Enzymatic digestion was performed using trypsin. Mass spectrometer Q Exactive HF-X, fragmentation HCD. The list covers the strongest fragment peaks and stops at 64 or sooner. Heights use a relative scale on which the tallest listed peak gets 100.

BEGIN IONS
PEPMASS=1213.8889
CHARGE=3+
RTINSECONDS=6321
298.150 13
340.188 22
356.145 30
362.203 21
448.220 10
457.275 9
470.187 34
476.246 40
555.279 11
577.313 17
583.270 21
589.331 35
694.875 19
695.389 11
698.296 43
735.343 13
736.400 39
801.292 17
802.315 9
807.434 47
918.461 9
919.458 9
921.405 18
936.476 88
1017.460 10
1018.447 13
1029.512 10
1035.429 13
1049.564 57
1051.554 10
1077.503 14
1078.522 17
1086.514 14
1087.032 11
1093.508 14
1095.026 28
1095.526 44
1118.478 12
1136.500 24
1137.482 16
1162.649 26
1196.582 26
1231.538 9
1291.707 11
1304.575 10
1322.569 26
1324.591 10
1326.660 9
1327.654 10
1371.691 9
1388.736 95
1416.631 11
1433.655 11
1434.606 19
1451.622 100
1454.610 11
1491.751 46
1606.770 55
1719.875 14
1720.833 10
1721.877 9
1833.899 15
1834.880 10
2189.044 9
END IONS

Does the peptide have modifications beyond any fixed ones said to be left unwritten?
No, there is none to report.

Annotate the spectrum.
362.203 [y3 +SQK], 476.246 [y4 +N], 589.331 [y5 +L], 736.400 [y6 +F], 807.434 [y7 +A], 936.476 [y8 +E], 1049.564 [y9 +I], 1162.649 [y10 +L], 1291.707 [y11 +E], 1388.736 [y12 +P], 694.875 [y12^2+], 1491.751 [y13 +C], 1606.770 [y14 +D], 1719.875 [y15 +L], 1833.899 [y16 +N], 2189.044 [y19 +PEE], 1095.026 [y19^2+], 735.343 [b6], 921.405 [b8 +AD], 1136.500 [b10 +NT], 1322.569 [b11 +W], 1451.622 [b12 +E], 1017.460 [b17^2+], 918.461 [y8-18], 919.458 [y8-17], 1086.514 [y19-17^2+], 298.150 [b2-17], 1118.478 [b10-18], 1304.575 [b11-18], 1434.606 [b12-17], 340.188 [int(PEL)], 356.145 [int(EPE)], 470.187 [int(PEEN)], 583.270 [int(PEENL)], 698.296 [int(PEENLD)], 1095.526 [y19^2+ iso1]

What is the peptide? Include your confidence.
WKGFTDADNTWEPEENLDCPELIEAFLNSQK (confident, 99%)

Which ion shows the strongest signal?
m/z 1451.622 is identified as b12, representing the first 12 residues (WKGFTDADNTWE), charge 1+.